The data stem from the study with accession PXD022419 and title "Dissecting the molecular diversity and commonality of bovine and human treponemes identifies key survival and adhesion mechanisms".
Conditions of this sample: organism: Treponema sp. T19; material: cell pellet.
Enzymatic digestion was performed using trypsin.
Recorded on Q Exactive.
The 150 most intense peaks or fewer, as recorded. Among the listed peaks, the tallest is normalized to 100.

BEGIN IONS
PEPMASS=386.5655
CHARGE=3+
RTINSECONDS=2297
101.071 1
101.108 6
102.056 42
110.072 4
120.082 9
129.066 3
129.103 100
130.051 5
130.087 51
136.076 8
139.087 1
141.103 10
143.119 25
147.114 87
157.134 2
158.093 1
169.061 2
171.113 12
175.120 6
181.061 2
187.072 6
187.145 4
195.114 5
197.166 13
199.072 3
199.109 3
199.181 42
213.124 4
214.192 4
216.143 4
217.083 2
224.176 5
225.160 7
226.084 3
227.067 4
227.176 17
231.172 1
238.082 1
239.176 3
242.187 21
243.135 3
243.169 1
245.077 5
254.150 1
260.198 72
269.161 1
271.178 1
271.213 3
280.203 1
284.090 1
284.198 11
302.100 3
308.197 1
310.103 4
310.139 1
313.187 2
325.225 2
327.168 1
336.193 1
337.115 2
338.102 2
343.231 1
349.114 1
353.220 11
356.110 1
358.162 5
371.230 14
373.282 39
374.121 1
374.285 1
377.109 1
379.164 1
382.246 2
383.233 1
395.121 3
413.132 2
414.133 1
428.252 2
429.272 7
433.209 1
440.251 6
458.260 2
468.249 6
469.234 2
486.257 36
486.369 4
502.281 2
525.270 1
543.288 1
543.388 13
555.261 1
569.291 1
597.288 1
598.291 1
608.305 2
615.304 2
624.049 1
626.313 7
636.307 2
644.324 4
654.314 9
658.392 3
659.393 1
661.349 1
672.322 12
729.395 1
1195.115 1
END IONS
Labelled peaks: 147.114 = y1; 260.198 = y2; 373.282 = y3; 187.145 = y3++; 486.369 = y4; 543.388 = y5; 242.187 = b2; 371.230 = b3; 486.257 = b4; 615.304 = b5; 672.322 = b6; 129.103 = y1-H2O; 130.087 = y1-NH3; 243.169 = y2-NH3; 224.176 = b2-H2O; 225.160 = b2-NH3; 353.220 = b3-H2O; 468.249 = b4-H2O; 469.234 = b4-NH3; 597.288 = b5-H2O; 654.314 = b6-H2O; 101.108 = a1; 214.192 = a2; 343.231 = a3; 458.260 = a4; 644.324 = a6; 143.119 = internal-GI-CO; 169.061 = internal-EG-H2O; 171.113 = internal-GI; 187.072 = internal-EG; 199.181 = internal-II-CO; 217.083 = internal-ED-CO; 227.067 = internal-ED-H2O; 227.176 = internal-II; 243.135 = internal-LE; 245.077 = internal-ED; 284.090 = internal-DEG-H2O; 284.198 = internal-GII; 302.100 = internal-DEG; 356.110 = internal-EDE-H2O; 358.162 = internal-LED; 374.121 = internal-EDE; 102.056 = immonium E; 374.285 = y3 M+1; 598.291 = b5-H2O M+1
Peptide: KLEDEGIILK
P(correct): 99%
Modifications: none
Formula: C52H92N12O17
Precursor mass error: +3.7 ppm
Matched intensity: 80%
Bond coverage: 8 of 9
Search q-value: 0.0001
Source protein: HTH asnC-type domain-containing protein (HMPREF9195_01694, A0AA87TE96)
Location: 36-45
Precursor neutral mass: 1156.675 Da
Residues whose order the peaks leave open: K1-L2